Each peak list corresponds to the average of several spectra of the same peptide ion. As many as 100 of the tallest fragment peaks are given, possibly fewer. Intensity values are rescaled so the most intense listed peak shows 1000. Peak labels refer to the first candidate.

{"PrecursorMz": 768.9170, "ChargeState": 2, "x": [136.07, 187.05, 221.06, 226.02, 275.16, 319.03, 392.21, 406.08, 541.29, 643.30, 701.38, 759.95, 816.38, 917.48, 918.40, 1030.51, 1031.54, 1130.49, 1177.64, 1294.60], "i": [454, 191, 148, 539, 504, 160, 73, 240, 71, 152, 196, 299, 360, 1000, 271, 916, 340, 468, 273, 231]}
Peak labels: {"y2 +KK": 275.16, "y7": 816.38, "y8 +T": 917.48, "y9 +L": 1030.51, "y10 +F": 1177.64, "parent-H2O²⁺": 759.95, "y8 iso1": 918.40, "y9 iso1": 1031.54}
Rank 1: STGNFLTLEDAIKK, 90%
Modified residues: none; Theoretical neutral mass: 1535.8195 Da

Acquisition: In terms of species, the sample is from Zea mays. The method of fragmentation was HCD. Low-resolution MS/MS; allow 0.5 m/z on fragment masses.